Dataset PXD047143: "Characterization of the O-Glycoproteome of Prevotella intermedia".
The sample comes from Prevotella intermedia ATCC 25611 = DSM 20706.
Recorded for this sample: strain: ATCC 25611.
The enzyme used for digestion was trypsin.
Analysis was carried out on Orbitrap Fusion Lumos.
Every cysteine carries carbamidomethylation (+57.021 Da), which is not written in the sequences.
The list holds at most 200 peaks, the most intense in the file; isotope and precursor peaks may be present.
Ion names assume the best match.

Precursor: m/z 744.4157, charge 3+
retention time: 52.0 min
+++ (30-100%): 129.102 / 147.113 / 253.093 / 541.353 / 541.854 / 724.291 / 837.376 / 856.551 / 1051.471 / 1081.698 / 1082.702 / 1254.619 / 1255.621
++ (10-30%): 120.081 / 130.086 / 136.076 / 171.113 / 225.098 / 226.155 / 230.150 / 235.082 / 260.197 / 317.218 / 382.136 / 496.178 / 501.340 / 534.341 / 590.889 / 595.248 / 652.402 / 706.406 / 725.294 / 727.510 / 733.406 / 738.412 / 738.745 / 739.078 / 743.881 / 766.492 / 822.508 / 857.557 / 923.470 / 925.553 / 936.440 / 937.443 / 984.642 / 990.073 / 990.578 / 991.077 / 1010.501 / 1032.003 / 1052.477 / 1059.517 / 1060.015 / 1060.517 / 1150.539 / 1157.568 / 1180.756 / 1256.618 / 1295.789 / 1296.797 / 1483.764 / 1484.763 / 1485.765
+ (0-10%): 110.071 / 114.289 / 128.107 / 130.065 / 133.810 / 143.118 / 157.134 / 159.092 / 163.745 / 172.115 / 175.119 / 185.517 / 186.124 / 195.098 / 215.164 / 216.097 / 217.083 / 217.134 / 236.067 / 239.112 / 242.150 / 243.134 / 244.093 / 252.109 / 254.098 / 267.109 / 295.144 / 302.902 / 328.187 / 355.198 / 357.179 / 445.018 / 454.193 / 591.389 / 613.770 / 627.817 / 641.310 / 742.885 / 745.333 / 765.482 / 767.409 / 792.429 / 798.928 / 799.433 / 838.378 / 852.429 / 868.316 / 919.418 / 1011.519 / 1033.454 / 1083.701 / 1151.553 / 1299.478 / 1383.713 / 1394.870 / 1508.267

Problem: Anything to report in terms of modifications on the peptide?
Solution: Yes. To be listed: deamidation on N1.

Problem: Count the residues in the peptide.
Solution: The peptide has 20 residues.

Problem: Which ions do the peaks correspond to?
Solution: y1 +K (147.113) | y2 +L (260.197) | y3 +G (317.218) | y5 +AL (501.340) | y7 +LL (727.510) | y8 +E (856.551) | y9 +K (984.642) | y10 +P (1081.698) | y10++ (541.353) | y11 +V (1180.756) | y11++ (590.889) | y12 +D (1295.789) | y13 +V (1394.870) | y17++ (925.553) | y18++ +E (990.073) | b2 +N[+0.9840]H (253.093) | b3 +E (382.136) | b4 +N (496.178) | b5 +V (595.248) | b6 +E (724.291) | b7 +L (837.376) | b8 +V (936.440) | b9 +D (1051.471) | b10 +V (1150.539) | y1-H2O (129.102) | y1-NH3 (130.086) | b2-H2O (235.082) | b2-NH3 (236.067) | b8-NH3 (919.418) | b9-H2O (1033.454) | a2 (225.098) | precursor-H2O+++ (738.412) | precursor-NH3+++ (738.745) | int. LG-CO (143.118) | int. LG (171.113) | int. EN-CO (216.097) | int. PK (226.155) | int. HE-CO (239.112) | int. ALG (242.150) | int. EL (243.134) | int. EN (244.093) | int. HE (267.109) | int. LVD (328.187) | int. PKE (355.198) | int. PKELLA (652.402) | Imm-H (110.071) | int. LG 13C (172.115) | b2 13C (254.098) | y10++ 13C (541.854) | y11++ 13C (591.389) | b6 13C (725.294) | precursor-NH3+++ 13C (739.078) | b7 13C (838.378) | y8 13C (857.557) | b8 13C (937.443) | y18++ 13C (990.578) | y18++ 13C2 (991.077) | b9 13C (1052.477) | y10 13C (1082.702) | y10 13C2 (1083.701) | b10 13C (1151.553) | y12 13C (1296.797)

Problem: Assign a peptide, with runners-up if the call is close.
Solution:
1) N[+0.9840]HENVELVDVPKELLALGLK | 98%

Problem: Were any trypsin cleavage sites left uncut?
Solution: 1 altogether: after K12.

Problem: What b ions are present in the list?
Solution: b2, b3, b4, b5, b6, b7, b8, b9 and b10.

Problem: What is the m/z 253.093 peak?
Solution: m/z 253.093 is identified as b2, representing the first 2 residues (NH), charge 1+.

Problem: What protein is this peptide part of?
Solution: DUF4252 domain-containing protein (CTM62_06090, A0A0S3UKS8), residues 31 to 50 (other genes whose proteins hold it: 8).